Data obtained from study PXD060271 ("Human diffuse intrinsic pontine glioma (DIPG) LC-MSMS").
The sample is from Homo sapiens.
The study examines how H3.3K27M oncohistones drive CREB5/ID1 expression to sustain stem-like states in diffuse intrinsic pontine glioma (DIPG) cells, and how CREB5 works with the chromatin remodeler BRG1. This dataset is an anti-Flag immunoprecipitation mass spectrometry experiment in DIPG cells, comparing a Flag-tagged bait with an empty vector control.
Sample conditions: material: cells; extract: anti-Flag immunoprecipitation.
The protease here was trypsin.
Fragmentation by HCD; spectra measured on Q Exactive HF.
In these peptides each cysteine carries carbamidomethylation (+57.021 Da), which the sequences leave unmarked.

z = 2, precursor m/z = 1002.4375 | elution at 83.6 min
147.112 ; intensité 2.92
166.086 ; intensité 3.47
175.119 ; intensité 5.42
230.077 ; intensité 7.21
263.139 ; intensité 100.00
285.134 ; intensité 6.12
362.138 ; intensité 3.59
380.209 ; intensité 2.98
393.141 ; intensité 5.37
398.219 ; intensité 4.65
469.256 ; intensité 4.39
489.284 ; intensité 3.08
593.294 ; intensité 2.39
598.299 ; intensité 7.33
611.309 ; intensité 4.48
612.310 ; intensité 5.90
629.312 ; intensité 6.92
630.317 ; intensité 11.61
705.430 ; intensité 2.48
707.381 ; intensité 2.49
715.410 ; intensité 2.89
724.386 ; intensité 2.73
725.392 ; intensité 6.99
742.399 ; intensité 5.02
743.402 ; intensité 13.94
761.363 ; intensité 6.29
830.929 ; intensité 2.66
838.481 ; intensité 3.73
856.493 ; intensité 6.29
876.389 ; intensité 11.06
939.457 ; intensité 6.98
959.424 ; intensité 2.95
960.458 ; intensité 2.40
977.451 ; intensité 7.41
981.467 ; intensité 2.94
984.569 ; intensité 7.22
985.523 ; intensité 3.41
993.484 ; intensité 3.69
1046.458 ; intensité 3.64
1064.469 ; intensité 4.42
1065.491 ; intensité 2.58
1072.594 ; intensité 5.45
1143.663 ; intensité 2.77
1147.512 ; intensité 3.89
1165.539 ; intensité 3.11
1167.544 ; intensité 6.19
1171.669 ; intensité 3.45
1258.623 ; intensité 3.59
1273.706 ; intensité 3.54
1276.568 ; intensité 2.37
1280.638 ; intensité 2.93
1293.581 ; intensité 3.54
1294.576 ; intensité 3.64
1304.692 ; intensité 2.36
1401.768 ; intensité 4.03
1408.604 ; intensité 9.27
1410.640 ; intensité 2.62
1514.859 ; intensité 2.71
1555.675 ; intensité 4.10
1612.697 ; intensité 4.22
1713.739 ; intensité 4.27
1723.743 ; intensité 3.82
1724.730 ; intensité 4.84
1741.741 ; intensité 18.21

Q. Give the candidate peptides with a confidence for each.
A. HFIAEYDTSTQDFGEPF (99%)

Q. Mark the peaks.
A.
263.139  y2
1741.741  b15
876.389  b7
1408.604  b12
598.299  b5
761.363  b6
285.134  b2
398.219  b3
1064.469  b9
469.256  b4
1713.739  a15
1612.697  b14
1555.675  b13
1147.512  b10-H2O
1723.743  b15-H2O
1046.458  b9-H2O
1294.576  b11 M+1
1293.581  b11
166.086  y1
380.209  b3-H2O
959.424  b8-H2O

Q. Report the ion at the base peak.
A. The peak at m/z 263.139 is y2: the last 2 residues (PF), charge 1+.

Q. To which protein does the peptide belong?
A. Isoform 2 of Periphilin-1 (PPHLN1, Q8NEY8-2), residues 358 to 374.